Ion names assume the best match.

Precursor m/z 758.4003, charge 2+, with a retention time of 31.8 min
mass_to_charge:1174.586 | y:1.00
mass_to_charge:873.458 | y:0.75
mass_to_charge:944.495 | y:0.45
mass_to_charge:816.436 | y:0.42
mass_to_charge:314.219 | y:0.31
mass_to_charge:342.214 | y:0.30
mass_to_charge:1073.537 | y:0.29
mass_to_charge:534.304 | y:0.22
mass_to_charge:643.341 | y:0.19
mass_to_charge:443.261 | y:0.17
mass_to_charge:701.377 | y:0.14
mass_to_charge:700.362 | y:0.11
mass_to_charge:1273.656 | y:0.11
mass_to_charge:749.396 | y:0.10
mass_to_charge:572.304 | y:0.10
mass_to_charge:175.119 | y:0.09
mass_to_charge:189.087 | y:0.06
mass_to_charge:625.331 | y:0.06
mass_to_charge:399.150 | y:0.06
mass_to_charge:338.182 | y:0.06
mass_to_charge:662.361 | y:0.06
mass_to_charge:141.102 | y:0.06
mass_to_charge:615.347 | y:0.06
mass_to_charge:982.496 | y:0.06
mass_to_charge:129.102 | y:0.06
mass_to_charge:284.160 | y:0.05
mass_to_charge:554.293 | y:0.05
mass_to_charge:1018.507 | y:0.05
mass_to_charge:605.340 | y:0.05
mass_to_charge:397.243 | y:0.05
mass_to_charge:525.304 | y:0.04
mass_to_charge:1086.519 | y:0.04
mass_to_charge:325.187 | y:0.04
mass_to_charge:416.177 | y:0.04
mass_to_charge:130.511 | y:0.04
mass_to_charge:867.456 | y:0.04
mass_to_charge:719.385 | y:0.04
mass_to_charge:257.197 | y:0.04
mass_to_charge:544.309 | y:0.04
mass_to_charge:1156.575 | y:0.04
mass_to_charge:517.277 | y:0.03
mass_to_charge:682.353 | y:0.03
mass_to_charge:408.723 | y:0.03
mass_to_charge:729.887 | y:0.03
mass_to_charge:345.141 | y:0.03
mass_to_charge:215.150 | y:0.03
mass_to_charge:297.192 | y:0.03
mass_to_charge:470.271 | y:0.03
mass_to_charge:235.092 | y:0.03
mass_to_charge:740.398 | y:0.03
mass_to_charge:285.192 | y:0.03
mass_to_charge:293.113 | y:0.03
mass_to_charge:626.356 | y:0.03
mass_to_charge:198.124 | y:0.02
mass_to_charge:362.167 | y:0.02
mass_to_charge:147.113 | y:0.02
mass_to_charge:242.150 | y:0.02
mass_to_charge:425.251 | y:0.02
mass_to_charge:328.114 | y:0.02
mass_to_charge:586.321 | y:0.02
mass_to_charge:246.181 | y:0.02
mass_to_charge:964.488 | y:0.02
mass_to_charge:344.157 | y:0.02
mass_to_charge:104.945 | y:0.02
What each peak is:
175.12 → y1
215.15 → a1
314.22 → a2
325.19 → b2-17
338.18 → y2
342.21 → b2
408.72 → y8^2
425.25 → b3-18
443.26 → b3
517.28 → y4-17
534.30 → y4
544.31 → a4
554.29 → b4-18
572.30 → b4
605.34 → y5
615.35 → a5
625.33 → b5-18
643.34 → b5
662.36 → y6
682.35 → b6-18
700.36 → b6
719.39 → y7
749.40 → p-18^2
816.44 → y8
873.46 → y9
944.50 → y10
964.49 → b10-18
982.50 → b10
1073.54 → y11
1156.58 → y12-18
1174.59 → y12
1273.66 → y13
ID: K[GG]VTEAGPGGAPVYR (very high, 99%)
PTMs: a diglycine remnant of ubiquitin on K1 | Theoretical neutral mass: 1514.7841 Da | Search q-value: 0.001 | Protein match: Plectin/eS10 N-terminal domain-containing protein (rps-10, O01869) | Position in protein: 125-138 | Species: Caenorhabditis elegans | Measured neutral mass: 1514.786 Da | Termini: one end was not made by the enzyme

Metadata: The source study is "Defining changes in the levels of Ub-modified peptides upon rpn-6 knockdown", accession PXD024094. The sample was prepared from Caenorhabditis elegans. Study of how proteasome loss changes ubiquitinated peptides in young adult Caenorhabditis elegans. Day-5 adult worms were fed control vector RNAi or rpn-6 RNAi, and diGly-modified peptides were enriched and quantified label-free. Digestion enzyme: trypsin. Tandem mass spectra were obtained on Q Exactive HF by means of HCD fragmentation.